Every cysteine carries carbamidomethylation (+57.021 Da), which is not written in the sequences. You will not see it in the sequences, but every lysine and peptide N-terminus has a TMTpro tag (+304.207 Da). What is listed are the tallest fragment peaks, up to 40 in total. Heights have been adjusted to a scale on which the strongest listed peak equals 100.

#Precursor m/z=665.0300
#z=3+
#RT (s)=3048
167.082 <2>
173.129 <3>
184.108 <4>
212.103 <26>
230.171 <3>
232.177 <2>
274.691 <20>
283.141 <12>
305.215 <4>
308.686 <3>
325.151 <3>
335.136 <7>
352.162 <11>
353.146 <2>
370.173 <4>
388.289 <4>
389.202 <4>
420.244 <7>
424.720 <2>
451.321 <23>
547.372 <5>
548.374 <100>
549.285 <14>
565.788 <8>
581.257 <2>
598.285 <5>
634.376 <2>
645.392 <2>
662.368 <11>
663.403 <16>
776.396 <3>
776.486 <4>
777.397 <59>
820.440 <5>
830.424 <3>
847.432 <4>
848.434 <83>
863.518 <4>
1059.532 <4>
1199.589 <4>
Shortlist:
1) DEIDAPNASLDPK - 99%
Formula: C74[13C]14H143N17[15N]4O30
Monoisotopic mass: 1992.0661 Da
Precursor error: +1.0 ppm
Bonds covered: 11 of 12
Protein match: Titin (Ttn, A2ASS6)
Precursor neutral mass: 1992.068 Da
Assigned peaks: {"y1": 451.321, "y2": 548.374, "y2++": 274.691, "y3": 663.403, "y4": 776.486, "y5": 863.518, "b1": 420.244, "b2": 549.285, "b3": 662.368, "b4": 777.397, "b5": 848.434, "b7": 1059.532, "y3-H2O": 645.392, "b5-H2O": 830.424, "b9-H2O": 1199.589, "a3": 634.376, "a5": 820.440, "internal PN-CO": 184.108, "internal PN": 212.103, "internal APN": 283.141, "internal PNAS": 370.173, "internal PNASLD": 598.285, "cleaved tag": 305.215}

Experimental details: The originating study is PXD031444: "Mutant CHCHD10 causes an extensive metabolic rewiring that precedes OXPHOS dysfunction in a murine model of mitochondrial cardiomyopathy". Sample: Mus musculus. Recorded for this sample: material: heart. Peptides were produced with trypsin as the protease. Peptides were fragmented with HCD and the spectra were recorded on Orbitrap Fusion Lumos.